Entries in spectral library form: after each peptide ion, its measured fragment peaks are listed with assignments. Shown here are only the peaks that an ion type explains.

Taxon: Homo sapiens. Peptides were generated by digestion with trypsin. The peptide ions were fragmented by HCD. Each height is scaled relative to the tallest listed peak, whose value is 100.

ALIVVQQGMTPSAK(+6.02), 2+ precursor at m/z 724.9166
135.122=5.3 (y1-H2O)
153.132=6.7 (y1)
157.134=33.5 (a2)
185.128=74.6 (b2)
185.165=26.3 (int(IV-CO))
213.160=23.9 (int(IV))
227.174=8.7 (int(LI))
228.133=13.5 (int(VQ))
238.118=8.2 (int(PSA-H2O))
256.129=4.2 (int(PSA))
257.123=7.6 (int(QQ))
298.212=100.0 (b3)
312.228=4.4 (int(IVV))
326.243=4.2 (int(LIV))
369.285=13.0 (a4)
397.283=46.1 (b4)
408.255=73.0 (y4)
418.174=4.8 (int(QGMT))
468.240=12.5 (y9-H2O 2+)
477.246=9.3 (y9 2+)
496.352=11.1 (b5)
509.303=29.3 (y5)
679.353=4.1 (y7-H2O)
697.364=42.7 (y7)
807.412=7.0 (y8-H2O)
808.393=18.7 (y8-NH3)
825.423=41.7 (y8)
936.455=34.2 (y9-NH3)
953.482=62.5 (y9)
1052.552=93.3 (y10)
1151.616=47.3 (y11)
1264.710=15.6 (y12)
Estimated confidence: near certain

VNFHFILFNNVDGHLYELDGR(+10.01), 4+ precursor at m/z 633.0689
120.081=100.0 (imm F)
136.076=12.0 (imm Y)
185.128=3.7 (y1)
186.124=10.2 (a2)
195.088=7.0 (int(GH))
214.119=9.9 (b2)
229.094=16.1 (int(NN))
233.165=8.3 (int(FI-CO))
242.149=62.3 (y2)
257.141=5.3 (int(FH-CO))
261.159=5.4 (int(FI))
262.119=14.8 (int(NF))
285.135=13.0 (int(FH))
310.115=16.2 (int(DGH))
357.173=13.2 (y3)
376.163=4.4 (int(FNN))
379.705=3.4 (b6 2+)
398.223=3.9 (int(HFI))
399.177=7.2 (int(NFH))
409.187=4.4 (int(VDGH))
423.198=7.1 (int(DGHL))
432.204=7.4 (int(FHF))
470.258=25.1 (y4)
498.245=15.0 (b4)
506.756=12.1 (y8 2+)
535.268=16.2 (y9 2+)
546.243=6.9 (int(NFHF))
592.782=36.7 (y10 2+)
599.302=24.8 (y5)
617.318=10.6 (a5)
642.315=23.4 (y11 2+)
645.314=39.1 (b5)
690.825=7.0 (y12-NH3 2+)
699.339=23.3 (y12 2+)
730.413=7.6 (a6)
747.847=17.8 (y13-NH3 2+)
756.360=28.0 (y13 2+)
758.398=51.1 (b6)
762.363=57.6 (y6)
821.383=14.7 (y14-NH3 2+)
829.895=12.8 (y14 2+)
871.483=40.7 (b7)
875.450=36.9 (y7)
Estimated confidence: near certain

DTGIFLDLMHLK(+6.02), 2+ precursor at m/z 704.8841
120.081=11.5 (imm F)
135.124=1.4 (y1-H2O)
136.106=2.7 (y1-NH3)
143.118=19.2 (int(GI-CO))
153.133=6.8 (y1)
171.113=3.8 (int(GI))
189.087=23.6 (a2)
199.071=18.1 (b2-H2O)
201.123=2.1 (int(LD-CO))
217.082=14.0 (b2)
217.133=1.7 (int(LM-CO))
223.155=2.5 (int(HL-CO))
229.119=1.4 (int(LD))
233.165=10.2 (int(IF-CO))
245.129=1.8 (int(LM))
251.150=7.6 (int(HL))
256.093=82.5 (b3-H2O)
261.160=5.9 (int(IF))
266.217=7.7 (y2)
269.107=3.3 (int(MH))
272.159=2.6 (int(TGI))
274.103=49.7 (b3)
318.182=4.6 (int(GIF))
359.193=26.8 (a4)
369.177=1.9 (b4-H2O)
376.187=6.0 (int(FLD))
382.188=4.3 (int(LMH))
385.266=1.4 (y3-H2O)
387.187=21.9 (b4)
403.276=25.6 (y3)
497.219=5.7 (int(DLMH))
506.259=2.5 (a5)
511.794=7.7 (y8 2+)
516.249=1.6 (b5-H2O)
534.253=5.4 (b5)
534.316=10.3 (y4)
568.334=1.8 (y9 2+)
596.847=2.4 (y10 2+)
647.403=15.4 (y5)
762.429=33.4 (y6)
875.513=43.6 (y7)
1022.581=100.0 (y8)
1135.670=6.0 (y9)
1192.686=16.7 (y10)
Estimated confidence: near certain

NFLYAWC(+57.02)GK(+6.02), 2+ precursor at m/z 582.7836
120.081=12.5 (imm F)
121.085=1.1 (imm F iso1)
133.043=2.1 (imm C(cam))
135.122=3.4 (y1-H2O)
136.076=12.5 (imm Y)
136.107=2.1 (y1-NH3)
153.133=4.3 (y1)
159.092=11.5 (imm W)
207.113=1.7 (int(YA-CO))
210.154=8.1 (y2)
218.059=1.1 (int(C(+57.02)G))
233.165=6.9 (int(FL-CO))
234.124=100.0 (a2)
235.107=1.6 (int(YA))
245.092=3.0 (b2-NH3)
249.160=3.9 (int(LY-CO))
258.124=3.0 (int(AW))
261.160=2.6 (int(FL))
262.119=40.6 (b2)
277.155=3.6 (int(LY))
319.122=1.9 (int(WC(+57.02)-CO))
347.118=4.5 (int(WC(+57.02)))
347.206=1.1 (a3)
348.191=4.7 (int(LYA))
352.175=2.6 (y3-H2O)
353.159=1.5 (y3-NH3)
357.193=3.9 (b3-H2O)
358.175=3.5 (b3-NH3)
370.185=39.9 (y3)
375.203=24.3 (b3)
404.138=1.0 (int(WC(+57.02)G))
418.155=2.3 (int(AWC(+57.02)))
421.186=4.4 (int(YAW))
534.272=1.7 (int(LYAW))
538.259=1.1 (y4-H2O)
539.236=2.7 (y4-NH3)
556.264=28.1 (y4)
574.276=1.0 (precursor-NH3 2+)
627.302=32.8 (y5)
790.365=55.7 (y6)
903.449=36.8 (y7)
1050.508=1.5 (y8)
Estimated confidence: near certain